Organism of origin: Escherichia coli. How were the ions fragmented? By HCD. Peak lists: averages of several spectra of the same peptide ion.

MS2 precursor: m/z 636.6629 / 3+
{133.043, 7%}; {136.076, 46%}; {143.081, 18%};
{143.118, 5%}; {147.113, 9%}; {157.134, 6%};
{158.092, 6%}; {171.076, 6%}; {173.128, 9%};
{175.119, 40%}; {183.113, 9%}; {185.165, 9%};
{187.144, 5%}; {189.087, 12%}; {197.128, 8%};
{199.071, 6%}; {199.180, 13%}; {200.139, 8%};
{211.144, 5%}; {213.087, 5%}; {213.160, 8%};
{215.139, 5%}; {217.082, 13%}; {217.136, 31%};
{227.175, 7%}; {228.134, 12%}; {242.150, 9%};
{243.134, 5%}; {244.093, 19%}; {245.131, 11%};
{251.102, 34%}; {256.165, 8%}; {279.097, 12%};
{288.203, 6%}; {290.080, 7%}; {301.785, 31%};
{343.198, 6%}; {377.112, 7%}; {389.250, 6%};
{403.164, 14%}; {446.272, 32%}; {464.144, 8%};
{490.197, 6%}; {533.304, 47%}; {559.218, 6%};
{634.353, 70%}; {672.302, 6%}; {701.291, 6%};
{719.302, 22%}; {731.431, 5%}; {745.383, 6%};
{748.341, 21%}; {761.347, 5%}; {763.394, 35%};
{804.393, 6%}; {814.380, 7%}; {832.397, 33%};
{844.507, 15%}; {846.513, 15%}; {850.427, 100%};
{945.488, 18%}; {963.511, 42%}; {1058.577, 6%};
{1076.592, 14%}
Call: AAISSC(cam)ELLLSETSGTLR (0.99)
Elemental formula: C79H138N22O30S
Explained intensity: 59%
Protein match: Chromosome partition protein MukF (mukF, P60293)
Taxon: Escherichia coli
Order taken from the database: S5-E7
Assigned peaks: 175.119 y1, 288.203 y2, 389.250 y3, 446.272 y4, 533.304 y5, 634.353 y6, 763.394 y7, 850.427 y8, 963.511 y9, 1076.592 y10, 143.081 b2, 256.165 b3, 343.198 b4, 719.302 b7, 158.092 y1-NH3, 745.383 y7-H2O, 701.291 b7-H2O, 814.380 b8-H2O, 171.076 int. TS-H2O, 187.144 int. TL-CO, 189.087 int. TS, 197.128 int. TL-H2O, 199.071 int. SE-H2O, 199.180 int. LL-CO, 215.139 int. TL, 217.082 int. SE, 227.175 int. LL, 243.134 int. EL, 290.080 int. C(cam)E, 377.112 int. SC(cam)E, 403.164 int. C(cam)EL, 464.144 int. SSC(cam)E, 490.197 int. SC(cam)EL, 133.043 imm C(cam)